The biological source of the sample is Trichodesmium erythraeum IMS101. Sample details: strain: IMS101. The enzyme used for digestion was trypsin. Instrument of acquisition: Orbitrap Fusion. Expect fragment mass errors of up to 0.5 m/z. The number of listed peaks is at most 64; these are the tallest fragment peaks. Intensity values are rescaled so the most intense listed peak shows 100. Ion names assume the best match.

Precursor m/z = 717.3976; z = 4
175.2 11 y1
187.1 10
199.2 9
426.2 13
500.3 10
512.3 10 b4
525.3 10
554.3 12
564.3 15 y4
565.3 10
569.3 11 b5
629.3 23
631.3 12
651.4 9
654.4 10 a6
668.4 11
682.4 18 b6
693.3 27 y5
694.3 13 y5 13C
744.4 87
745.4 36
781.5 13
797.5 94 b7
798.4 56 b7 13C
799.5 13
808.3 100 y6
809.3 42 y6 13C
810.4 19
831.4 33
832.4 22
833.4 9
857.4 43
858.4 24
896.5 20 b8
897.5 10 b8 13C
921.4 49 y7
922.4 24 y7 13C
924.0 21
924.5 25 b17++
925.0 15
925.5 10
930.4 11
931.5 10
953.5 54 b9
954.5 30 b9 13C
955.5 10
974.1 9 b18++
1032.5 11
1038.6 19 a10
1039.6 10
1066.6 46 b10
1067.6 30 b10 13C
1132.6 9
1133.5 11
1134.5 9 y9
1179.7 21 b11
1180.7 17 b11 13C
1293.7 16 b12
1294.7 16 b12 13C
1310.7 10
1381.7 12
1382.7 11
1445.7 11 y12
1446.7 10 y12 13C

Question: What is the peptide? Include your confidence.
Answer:
1. LRLEGIDVGLINKPTLNVIDEEM[Oxidation]LR - 0.99

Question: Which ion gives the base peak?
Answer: The ion at m/z 808.3 is y6, corresponding to the last 6 residues (DEEMLR), charge 1+.